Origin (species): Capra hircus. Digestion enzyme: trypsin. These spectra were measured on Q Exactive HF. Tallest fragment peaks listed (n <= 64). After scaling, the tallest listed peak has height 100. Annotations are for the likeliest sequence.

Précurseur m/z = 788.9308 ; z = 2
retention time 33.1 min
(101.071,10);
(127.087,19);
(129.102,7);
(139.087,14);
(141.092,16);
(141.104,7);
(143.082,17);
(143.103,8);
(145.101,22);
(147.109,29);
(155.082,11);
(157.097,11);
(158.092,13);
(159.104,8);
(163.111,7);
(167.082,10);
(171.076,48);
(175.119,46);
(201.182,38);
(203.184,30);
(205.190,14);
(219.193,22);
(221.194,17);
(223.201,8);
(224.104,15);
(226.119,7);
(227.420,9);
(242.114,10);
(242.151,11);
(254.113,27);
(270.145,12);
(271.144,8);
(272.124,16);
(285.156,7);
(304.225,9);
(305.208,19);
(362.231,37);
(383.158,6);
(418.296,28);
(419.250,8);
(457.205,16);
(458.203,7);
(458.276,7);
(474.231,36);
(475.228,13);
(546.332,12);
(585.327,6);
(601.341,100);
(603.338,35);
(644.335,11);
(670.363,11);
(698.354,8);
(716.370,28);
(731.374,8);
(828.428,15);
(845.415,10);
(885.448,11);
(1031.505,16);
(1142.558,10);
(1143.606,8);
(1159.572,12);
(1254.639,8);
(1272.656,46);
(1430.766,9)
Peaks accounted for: 175.119 is y1 +R, 601.341 is y6, 716.370 is y7 +D, 845.415 is y8 +E, 1031.505 is y10 +SV, 1159.572 is y11 +Q, 418.296 is b1 +(itraq8)-L, 158.092 is y1-NH3, 698.354 is y7-H2O, 1142.558 is y11-NH3, 272.124 is DGV internal, 285.156 is GVQ internal, 101.071 is imm(Q)
ID: (itraq8)-LQSVEDGVQAAR
Probability: 99%
PTMs: an iTRAQ 8-plex tag on the N-terminus
Formula: C59[13C]7H113N20[15N]O23
Calculated monoisotopic mass: 1575.8523 Da
Precursor error: -3.4 ppm
Matched intensity: 28%
Bonds covered: 6 of 11
Order taken from the database: S3-V4, G7-A11